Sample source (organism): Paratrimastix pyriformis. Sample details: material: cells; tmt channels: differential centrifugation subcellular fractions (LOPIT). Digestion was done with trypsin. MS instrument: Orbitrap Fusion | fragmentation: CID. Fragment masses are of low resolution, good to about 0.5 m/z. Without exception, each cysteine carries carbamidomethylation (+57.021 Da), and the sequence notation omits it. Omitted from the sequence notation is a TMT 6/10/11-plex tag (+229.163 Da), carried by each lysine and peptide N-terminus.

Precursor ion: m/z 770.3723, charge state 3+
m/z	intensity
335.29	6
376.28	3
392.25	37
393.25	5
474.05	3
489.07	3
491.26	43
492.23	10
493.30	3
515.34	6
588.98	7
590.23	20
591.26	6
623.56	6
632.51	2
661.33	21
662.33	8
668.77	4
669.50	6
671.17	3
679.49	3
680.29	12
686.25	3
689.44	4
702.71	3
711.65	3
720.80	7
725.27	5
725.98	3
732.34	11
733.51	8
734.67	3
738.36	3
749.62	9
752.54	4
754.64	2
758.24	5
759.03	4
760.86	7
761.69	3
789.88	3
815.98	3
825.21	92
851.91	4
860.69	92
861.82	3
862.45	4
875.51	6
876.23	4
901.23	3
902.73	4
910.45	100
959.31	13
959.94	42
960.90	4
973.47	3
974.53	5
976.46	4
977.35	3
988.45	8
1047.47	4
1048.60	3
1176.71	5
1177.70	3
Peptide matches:
- AWDSWTAECLQAAVVGCR | confident, 99%
Calculated mass: 2308.0932 Da
Bonds covered: 12 of 17
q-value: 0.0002
Protein match: Uncharacterized protein (PAPYR_10120, A0ABQ8UCE1)
Position in protein: 399-416
Order taken from the database: A1-S4, L10-Q11, C17-R18
Annotated peaks:
335.29 y2 +CR
392.25 y3 +G
491.26 y4 +V
590.23 y5 +V
661.33 y6 +A
732.34 y7 +A
973.47 y9 +LQ
689.44 b4
875.51 b5 +W
976.46 b6 +T
1047.47 b7 +A
1176.71 b8 +E
825.21 b12++
959.94 b15++ +AVV
860.69 b13++ or y8
393.25 y3 isotope
492.23 y4 isotope
591.26 y5 isotope
662.33 y6 isotope
977.35 b6 isotope
1048.60 b7 isotope
1177.70 b8 isotope